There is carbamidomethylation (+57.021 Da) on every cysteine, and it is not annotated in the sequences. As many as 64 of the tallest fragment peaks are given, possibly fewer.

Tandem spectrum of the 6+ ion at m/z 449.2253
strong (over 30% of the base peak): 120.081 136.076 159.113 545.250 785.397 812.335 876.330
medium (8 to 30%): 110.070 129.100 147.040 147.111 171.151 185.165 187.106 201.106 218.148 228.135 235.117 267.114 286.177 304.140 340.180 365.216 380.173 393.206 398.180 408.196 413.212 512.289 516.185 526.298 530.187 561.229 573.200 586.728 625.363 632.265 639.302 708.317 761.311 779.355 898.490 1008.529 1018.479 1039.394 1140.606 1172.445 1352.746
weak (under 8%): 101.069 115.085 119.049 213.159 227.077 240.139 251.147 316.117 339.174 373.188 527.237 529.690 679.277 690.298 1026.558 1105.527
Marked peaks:
* 101.069 = Q immonium
* 110.070 = H immonium
* 136.076 = Y immonium
* 147.111 = y(1)
* 159.113 = int(SV-CO)
* 185.165 = int(VL-CO)
* 187.106 = int(SV)
* 201.106 = b(3)²⁺
* 213.159 = int(VL)
* 228.135 = int(LN)
* 286.177 = int(SVV)
* 304.140 = b(2)
* 316.117 = int(AED)
* 373.188 = int(LCV)
* 393.206 = y(6)²⁺
* 413.212 = y(3)
* 526.298 = y(4)
* 561.229 = b(4)
* 573.200 = int(PCAED)
* 625.363 = y(5)
* 632.265 = b(5)
* 761.311 = b(6)
* 785.397 = y(6)
* 812.335 = b(7)-CH4SO
* 876.330 = b(7)
* 898.490 = y(7)
* 1008.529 = y(8)-H2O
* 1026.558 = y(8)
* 1039.394 = b(8)
* 1352.746 = y(11)
ID: RM[Oxidation]PCAEDYLSVVLNQLCVLHEK (almost certain)
Mods: oxidation on M2 | Molecular formula: C115H188N32O36S3 | Theoretical neutral mass: 2689.3026 Da | Cleavages seen: 15 of 21 | Source protein: Albumin (ALB, P02768) | Residues: 469-490 | Species: Homo sapiens | Precursor neutral mass: 2689.308 Da

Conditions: The study covers Homo sapiens and Trypanosoma cruzi cruzi. The peptides come from proteins digested with trypsin. Instrument: TripleTOF 6600.